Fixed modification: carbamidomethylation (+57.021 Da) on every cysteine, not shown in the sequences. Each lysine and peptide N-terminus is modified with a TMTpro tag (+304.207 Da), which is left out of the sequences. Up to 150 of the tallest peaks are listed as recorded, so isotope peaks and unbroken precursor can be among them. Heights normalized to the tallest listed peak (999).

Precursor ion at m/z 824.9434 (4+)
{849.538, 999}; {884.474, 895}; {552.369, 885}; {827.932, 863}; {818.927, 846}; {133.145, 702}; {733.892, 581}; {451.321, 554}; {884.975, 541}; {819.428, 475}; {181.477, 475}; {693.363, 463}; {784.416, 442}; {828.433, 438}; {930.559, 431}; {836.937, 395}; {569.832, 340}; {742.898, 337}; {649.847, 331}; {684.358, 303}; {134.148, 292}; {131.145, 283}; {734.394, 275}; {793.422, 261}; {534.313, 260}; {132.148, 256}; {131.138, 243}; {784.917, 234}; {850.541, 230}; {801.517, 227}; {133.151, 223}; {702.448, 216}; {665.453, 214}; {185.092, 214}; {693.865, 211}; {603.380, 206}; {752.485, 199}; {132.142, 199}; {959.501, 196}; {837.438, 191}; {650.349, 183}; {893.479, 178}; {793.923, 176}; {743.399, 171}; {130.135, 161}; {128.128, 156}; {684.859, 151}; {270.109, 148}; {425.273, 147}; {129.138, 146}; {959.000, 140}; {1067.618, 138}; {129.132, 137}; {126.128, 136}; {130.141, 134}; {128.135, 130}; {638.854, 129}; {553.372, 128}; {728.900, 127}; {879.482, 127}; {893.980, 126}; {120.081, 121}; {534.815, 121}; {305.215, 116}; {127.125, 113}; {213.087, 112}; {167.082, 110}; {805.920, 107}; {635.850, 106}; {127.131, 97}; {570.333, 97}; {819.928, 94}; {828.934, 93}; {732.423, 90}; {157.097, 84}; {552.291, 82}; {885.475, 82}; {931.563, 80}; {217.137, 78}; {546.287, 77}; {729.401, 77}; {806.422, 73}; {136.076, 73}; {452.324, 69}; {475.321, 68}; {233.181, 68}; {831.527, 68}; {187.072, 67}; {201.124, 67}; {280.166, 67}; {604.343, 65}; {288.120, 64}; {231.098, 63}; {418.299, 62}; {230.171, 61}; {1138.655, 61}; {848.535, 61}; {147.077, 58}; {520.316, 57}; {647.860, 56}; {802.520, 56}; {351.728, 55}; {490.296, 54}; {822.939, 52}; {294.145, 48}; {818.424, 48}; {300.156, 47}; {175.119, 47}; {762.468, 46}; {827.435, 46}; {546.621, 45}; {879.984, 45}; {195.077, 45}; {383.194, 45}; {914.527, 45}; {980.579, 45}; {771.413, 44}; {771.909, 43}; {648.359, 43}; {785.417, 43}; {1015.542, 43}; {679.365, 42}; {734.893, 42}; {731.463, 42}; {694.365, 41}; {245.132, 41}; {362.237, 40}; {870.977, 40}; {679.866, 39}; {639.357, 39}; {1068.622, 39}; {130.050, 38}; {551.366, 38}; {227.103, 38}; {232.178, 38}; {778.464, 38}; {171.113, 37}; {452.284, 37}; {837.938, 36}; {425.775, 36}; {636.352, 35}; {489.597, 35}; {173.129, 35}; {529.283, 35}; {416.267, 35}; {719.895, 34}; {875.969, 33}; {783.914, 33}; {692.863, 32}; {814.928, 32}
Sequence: GLQVVEHACSVTSLMLGETMPSITK
Reliability: near certain
Molecular formula: C130[13C]14H244N32[15N]4O44S3
Theoretical neutral mass: 3295.7475 Da
Precursor error: -0.9 ppm
Matched intensity: 79%
Bond coverage: 22 of 24
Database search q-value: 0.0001
Source protein: Methylmalonate-semialdehyde/malonate-semialdehyde dehydrogenase [acylating], mitochondrial (Aldh6a1, Q9EQ20)
Taxon: Mus musculus
Precursor neutral mass: 3295.744 Da
Marked peaks:
126.128  reporter
127.125  reporter
127.131  reporter
128.128  reporter
128.135  reporter
129.132  reporter
129.138  reporter
130.135  reporter
130.141  reporter
131.138  reporter
131.145  reporter
132.142  reporter
132.148  reporter
133.145  reporter
133.151  reporter
134.148  reporter
157.097  int. PS-CO
167.082  int. PS-H2O
171.113  int. LG
173.129  int. VT-CO
185.092  int. PS
187.072  int. GE
201.124  int. VT
213.087  int. ET-H2O
217.137  int. LM-CO
231.098  int. ET
245.132  int. LM
270.109  int. GET-H2O
288.120  int. GET
300.156  int. LGE
305.215  intact tag
362.237  b1
416.267  y5-H2O²⁺
425.273  y5²⁺
425.775  y5²⁺ 13C
451.321  y1
452.324  y1 13C
475.321  b2
534.313  b7²⁺
534.815  b7²⁺ 13C
552.369  y2
553.372  y2 13C
569.832  b8²⁺
570.333  b8²⁺ 13C
603.380  b3
649.847  b9²⁺
650.349  b9²⁺ 13C
665.453  y3
684.358  b10-H2O²⁺
684.859  b10-H2O²⁺ 13C
693.363  b10²⁺
693.865  b10²⁺ 13C
694.365  b10²⁺ 13C2
702.448  b4
733.892  b11-H2O²⁺
734.394  b11-H2O²⁺ 13C
734.893  b11-H2O²⁺ 13C2
742.898  b11²⁺
743.399  b11²⁺ 13C
752.485  y4
784.416  b12-H2O²⁺
784.917  b12-H2O²⁺ 13C
785.417  b12-H2O²⁺ 13C2
793.422  b12²⁺
793.923  b12²⁺ 13C
801.517  b5
802.520  b5 13C
827.932  b13-H2O²⁺
828.433  b13-H2O²⁺ 13C
828.934  b13-H2O²⁺ 13C2
831.527  y5-H2O
836.937  b13²⁺
837.438  b13²⁺ 13C
837.938  b13²⁺ 13C2
849.538  y5
850.541  y5 13C
884.474  b14-H2O²⁺
884.975  b14-H2O²⁺ 13C
885.475  b14-H2O²⁺ 13C2
893.479  b14²⁺
893.980  b14²⁺ 13C
930.559  b6
931.563  b6 13C
959.000  b15²⁺
959.501  b15²⁺ 13C
980.579  y6
1015.542  b16²⁺
1067.618  b7
1068.622  b7 13C
1138.655  b8

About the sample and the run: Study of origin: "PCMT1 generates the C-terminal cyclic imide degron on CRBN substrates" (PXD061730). The study's record names Homo sapiens and Mus musculus. Recorded for this sample: run type: fraction series; material: hippocampus; tmt channels: wild type and Crbn knockout mice (4 each); fraction: 7. Digestion of the proteins employed trypsin. Setup: Orbitrap Eclipse, HCD.